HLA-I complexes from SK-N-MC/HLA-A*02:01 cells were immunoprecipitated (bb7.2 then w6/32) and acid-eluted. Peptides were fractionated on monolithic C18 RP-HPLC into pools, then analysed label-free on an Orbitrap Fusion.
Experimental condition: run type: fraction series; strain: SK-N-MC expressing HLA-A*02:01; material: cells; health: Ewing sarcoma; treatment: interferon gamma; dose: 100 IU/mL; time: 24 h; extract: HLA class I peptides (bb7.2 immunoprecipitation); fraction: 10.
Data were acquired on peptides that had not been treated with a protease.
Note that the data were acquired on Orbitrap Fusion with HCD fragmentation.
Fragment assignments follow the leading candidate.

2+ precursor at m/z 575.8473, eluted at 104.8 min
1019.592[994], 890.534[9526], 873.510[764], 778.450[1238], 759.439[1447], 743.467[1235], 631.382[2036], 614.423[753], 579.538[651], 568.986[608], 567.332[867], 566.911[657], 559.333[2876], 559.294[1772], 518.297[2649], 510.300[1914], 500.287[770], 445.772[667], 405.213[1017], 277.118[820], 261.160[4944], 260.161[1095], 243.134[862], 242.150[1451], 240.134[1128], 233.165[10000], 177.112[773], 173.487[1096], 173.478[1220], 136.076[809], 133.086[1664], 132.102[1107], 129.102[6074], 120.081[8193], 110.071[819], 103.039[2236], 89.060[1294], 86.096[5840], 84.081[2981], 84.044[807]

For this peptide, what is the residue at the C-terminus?
Leucine or isoleucine, i.e. L/I.

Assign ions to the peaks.
- y1, 132.102
- y2, 260.161
- y5, 614.423
- y6, 743.467
- y7, 890.534
- y7++, 445.772
- b2, 261.160
- b6, 778.450
- b8, 1019.592
- b8++, 510.300
- y2-H2O, 242.150
- y2-NH3, 243.134
- a2, 233.165
- precursor-NH3++, 567.332
- int. FE, 277.118
- int. FEK, 405.213
- int. IFEK, 518.297
- imm E-H2O, 84.044
- imm K-NH3, 84.081
- imm L/I, 86.096
- imm F, 120.081

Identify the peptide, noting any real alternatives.
FIFEKILQL (99%)

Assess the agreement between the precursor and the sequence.
We calculate m/z 575.8472, so the error is +0.2 ppm.

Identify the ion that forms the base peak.
m/z 233.165 is assigned as a2, that is, the first 2 residues (FI), charge 1+, minus CO.